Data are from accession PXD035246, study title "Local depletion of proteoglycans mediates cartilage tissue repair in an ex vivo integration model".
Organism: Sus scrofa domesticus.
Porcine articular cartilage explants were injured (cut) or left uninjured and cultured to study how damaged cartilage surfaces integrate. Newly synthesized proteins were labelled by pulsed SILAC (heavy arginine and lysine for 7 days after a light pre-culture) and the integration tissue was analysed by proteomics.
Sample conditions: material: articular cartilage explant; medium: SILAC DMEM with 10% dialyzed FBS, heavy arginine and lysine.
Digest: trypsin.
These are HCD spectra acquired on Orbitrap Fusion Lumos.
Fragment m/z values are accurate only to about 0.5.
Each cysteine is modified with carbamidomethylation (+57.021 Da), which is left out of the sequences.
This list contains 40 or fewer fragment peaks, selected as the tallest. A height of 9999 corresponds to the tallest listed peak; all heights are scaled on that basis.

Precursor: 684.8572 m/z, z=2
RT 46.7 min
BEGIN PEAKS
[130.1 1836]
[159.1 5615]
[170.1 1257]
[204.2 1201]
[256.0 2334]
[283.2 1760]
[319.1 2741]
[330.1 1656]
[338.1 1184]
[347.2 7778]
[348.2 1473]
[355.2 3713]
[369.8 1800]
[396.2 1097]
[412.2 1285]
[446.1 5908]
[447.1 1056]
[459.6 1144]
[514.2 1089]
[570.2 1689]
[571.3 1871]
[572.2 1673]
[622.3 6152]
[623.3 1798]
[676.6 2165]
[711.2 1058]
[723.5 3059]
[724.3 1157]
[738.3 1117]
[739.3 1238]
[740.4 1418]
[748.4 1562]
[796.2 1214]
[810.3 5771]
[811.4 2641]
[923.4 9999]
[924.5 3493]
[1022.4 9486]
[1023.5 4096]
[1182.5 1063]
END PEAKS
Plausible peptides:
1. WCVLSTPEIQK[Label:13C(6)15N(2)], probability 99%
Modifications: a heavy SILAC label on K11 | Formula: C55[13C]6H97N13[15N]2O18S | Precursor mass error: -0.0 ppm | Share of listed intensity explained: 63% | Protein's organism: Sus scrofa | Precursor neutral mass: 1367.700 Da
Interpreted peaks: y2 (283.2); y3 (396.2); y5 (622.3); y6 (723.5); y7 (810.3); y8 (923.4); y9 (1022.4); y10 (1182.5); b2 (347.2); b3 (446.1); a2 (319.1); b3 isotope (447.1); y5 isotope (623.3); y6 isotope (724.3); y7 isotope (811.4); y8 isotope (924.5); y9 isotope (1023.5)